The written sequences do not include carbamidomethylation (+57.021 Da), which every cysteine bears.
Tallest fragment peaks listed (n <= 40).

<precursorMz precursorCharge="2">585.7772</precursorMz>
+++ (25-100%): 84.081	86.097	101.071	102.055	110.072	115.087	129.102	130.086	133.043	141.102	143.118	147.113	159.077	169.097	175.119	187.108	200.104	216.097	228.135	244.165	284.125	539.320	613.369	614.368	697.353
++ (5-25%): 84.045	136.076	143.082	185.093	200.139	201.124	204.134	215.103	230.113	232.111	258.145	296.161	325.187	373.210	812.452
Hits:
* VDCVYSATQK 90%
Modifications: only the fixed ones
Elemental formula: C49H79N13O18S
Calculated monoisotopic mass: 1169.5387 Da
Error: +1.0 ppm
Explained intensity: 35%
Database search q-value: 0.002
What each peak is:
y1: 147.113
y6: 697.353
b2: 215.103
y1-H2O: 129.102
y1-NH3: 130.086
y2-NH3: 258.145
a2: 187.108
Q-NH3 immonium: 84.045
K-NH3 immonium: 84.081
Q immonium: 101.071
C(cam) immonium: 133.043
Y immonium: 136.076

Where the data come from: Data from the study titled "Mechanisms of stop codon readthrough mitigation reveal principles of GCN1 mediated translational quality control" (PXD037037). The study covers Caenorhabditis elegans and Homo sapiens. The digesting enzyme was trypsin. Spectra from Q Exactive HF, fragmentation method HCD.